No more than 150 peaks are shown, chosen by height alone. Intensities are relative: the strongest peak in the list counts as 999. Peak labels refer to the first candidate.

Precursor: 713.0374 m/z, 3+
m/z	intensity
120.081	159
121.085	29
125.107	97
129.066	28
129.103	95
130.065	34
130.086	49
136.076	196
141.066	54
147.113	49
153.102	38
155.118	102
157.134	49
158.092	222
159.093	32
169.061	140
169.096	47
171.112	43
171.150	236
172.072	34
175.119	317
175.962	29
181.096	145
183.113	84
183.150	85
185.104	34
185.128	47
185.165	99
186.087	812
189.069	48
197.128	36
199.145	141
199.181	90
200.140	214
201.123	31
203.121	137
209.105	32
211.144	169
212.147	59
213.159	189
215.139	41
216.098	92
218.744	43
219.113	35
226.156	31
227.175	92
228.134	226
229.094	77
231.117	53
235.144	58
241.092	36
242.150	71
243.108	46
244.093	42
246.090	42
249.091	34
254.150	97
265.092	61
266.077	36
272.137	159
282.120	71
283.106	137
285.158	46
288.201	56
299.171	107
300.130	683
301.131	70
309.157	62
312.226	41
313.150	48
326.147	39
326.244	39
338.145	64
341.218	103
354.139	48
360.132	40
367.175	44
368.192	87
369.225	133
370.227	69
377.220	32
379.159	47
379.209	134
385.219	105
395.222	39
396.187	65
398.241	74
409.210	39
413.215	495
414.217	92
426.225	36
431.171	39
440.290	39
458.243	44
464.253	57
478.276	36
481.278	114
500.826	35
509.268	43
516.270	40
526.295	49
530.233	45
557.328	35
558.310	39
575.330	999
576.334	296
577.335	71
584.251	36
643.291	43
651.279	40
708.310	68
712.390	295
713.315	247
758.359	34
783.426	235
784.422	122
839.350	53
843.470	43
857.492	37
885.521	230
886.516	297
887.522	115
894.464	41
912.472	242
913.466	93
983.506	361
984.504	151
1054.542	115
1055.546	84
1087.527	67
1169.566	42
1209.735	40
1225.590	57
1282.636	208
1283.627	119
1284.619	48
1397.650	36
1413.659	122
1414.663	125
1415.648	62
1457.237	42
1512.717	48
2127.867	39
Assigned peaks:
y5: 575.330
b2: 186.087
b3: 300.130
b4: 413.215
y9: 983.506
y1: 175.119
y5+i: 576.334
y8: 912.472
internal-VV-CO: 171.150
y7: 783.426
internal-NL: 228.134
a2: 158.092
internal-NL-CO: 200.140
y13: 1282.636
internal-IV: 213.159
Imm-F: 120.081
a3: 272.137
y9+i: 984.504
internal-VV: 199.145
b2-NH3: 169.061
b3-NH3: 283.106
internal-VM-CO: 203.121
y3: 379.209
y14+i: 1414.663
y14: 1413.659
y10: 1054.542
internal-ANL: 299.171
a4: 385.219
internal-NLI: 341.218
internal-IV-CO: 185.165
internal-PVG: 254.150
internal-LI: 227.175
b4+i: 414.217
internal-LI-CO: 199.181
y10+i: 1055.546
internal-GGN: 229.094
b3-H2O: 282.120
y5+2i: 577.335
b3+i: 301.131
b4-NH3: 396.187
internal-EAH: 338.145
internal-VM: 231.117
b5: 526.295
internal-MG: 189.069
internal-GNA: 243.108
b5-NH3: 509.268
internal-MGG: 246.090
y8-H2O: 894.464
internal-IVV: 312.226
internal-MGGN: 360.132
internal-LIV: 326.244
y4: 478.276
internal-PV: 197.128
internal-GN: 172.072
internal-AH: 209.105
a2+i: 159.093
Imm-F+i: 121.085
ID: NANLIVVMGGNAAEAHPVGFR, probability 0.99
Mods: none
Elemental formula: C93H149N29O27S
Error: +0.2 ppm
Backbone bonds with an ion: 14 of 20
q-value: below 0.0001
Protein: Formate dehydrogenase-O, major subunit (fdoG, B4F0S4)
Position in protein: 221-241
Organism: Proteus mirabilis
Precursor neutral mass: 2136.090 Da
Residues the ladder does not order: N1-A2, G9-N11, A15-H16, G19-F20

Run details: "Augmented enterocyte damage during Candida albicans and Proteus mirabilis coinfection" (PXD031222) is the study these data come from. Species listed for the study: Candida albicans and Proteus mirabilis HI4320. The sample: strain: HI4320; medium: KBM cell culture medium; treatment: none (unconditioned medium); time: 5 h. The peptides result from digestion with trypsin. What were the spectra measured on? Q Exactive HF.